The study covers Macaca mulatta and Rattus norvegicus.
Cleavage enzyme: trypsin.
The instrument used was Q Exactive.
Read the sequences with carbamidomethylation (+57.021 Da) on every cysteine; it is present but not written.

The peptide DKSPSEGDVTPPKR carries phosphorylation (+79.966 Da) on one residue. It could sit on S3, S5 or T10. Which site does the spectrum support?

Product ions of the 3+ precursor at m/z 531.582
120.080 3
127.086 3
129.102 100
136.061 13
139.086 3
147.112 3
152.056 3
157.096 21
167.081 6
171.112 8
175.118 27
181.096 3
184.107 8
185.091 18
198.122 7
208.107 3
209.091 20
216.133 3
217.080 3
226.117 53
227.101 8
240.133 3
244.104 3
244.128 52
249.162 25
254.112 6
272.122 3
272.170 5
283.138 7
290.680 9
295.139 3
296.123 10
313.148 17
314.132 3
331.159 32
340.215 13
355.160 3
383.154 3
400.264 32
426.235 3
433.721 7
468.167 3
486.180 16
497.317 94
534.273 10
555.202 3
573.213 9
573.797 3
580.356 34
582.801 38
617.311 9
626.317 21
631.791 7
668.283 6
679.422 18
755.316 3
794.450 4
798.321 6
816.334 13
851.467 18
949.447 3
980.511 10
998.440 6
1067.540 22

Site assignment: T10 (DKSPSEGDVT[Phospho]PPKR). Checked against b8 at 816.334 and y8 at 949.447: T10 fits, no fit for S5. ion(s): b3 at 331.159, y11 2+ at 631.791 and b8 at 816.334 | fits: T10 | does not fit: S3.

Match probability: 0.99
Fragment annotation:
175.118 → y1
400.264 → y3
497.317 → y4
249.162 → y4 2+
949.447 → y8
631.791 → y11 2+
244.128 → b2
331.159 → b3
816.334 → b8
580.356 → y5-H3PO4
290.680 → y5-H3PO4 2+
679.422 → y6-H3PO4
340.215 → y6-H3PO4 2+
794.450 → y7-H3PO4
851.467 → y8-H3PO4
426.235 → y8-H3PO4 2+
980.511 → y9-H3PO4
1067.540 → y10-H3PO4
534.273 → y10-H3PO4 2+
582.801 → y11-H3PO4 2+
626.317 → y12-H3PO4 2+
226.117 → b2-H2O
227.101 → b2-NH3
313.148 → b3-H2O
314.132 → b3-NH3
798.321 → b8-H2O
998.440 → b10-H3PO4
216.133 → a2
157.096 → internal SP-CO
167.081 → internal SP-H2O
185.091 → internal SP
217.080 → internal SE
254.112 → internal SPS-H2O
272.122 → internal SPS
486.180 → internal PSEGD